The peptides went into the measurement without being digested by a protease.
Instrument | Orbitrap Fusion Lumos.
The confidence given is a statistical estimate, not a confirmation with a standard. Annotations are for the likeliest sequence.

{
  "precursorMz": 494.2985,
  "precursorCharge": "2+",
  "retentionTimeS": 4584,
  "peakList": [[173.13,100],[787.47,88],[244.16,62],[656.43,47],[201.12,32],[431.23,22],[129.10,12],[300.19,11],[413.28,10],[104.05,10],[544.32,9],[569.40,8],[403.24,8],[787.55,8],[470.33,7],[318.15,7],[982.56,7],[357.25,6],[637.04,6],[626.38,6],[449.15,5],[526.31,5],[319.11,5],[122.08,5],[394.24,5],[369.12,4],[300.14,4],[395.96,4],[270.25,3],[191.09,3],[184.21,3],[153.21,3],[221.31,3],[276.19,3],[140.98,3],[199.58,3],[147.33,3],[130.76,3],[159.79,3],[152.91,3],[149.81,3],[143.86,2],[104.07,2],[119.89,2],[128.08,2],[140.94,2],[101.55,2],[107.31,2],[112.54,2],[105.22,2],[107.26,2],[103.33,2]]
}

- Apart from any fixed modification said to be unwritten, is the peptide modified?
  Nope.

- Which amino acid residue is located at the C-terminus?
  K, lysine.

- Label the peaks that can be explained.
  y2 244.16
y3 357.25
y4 470.33
y5 569.40
y6 656.43
y7 787.47
y7++ 394.24
b2 201.12
y1-H2O 129.10
a2 173.13
internal MSV-H2O 300.14
internal SVL 300.19
internal MSV 318.15
internal SVLI 413.28
internal LMSV 431.23
Imm-M 104.05

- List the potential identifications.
  SLMSVLIPK
Estimated confidence: very strong, 99%
Also possible: none in contention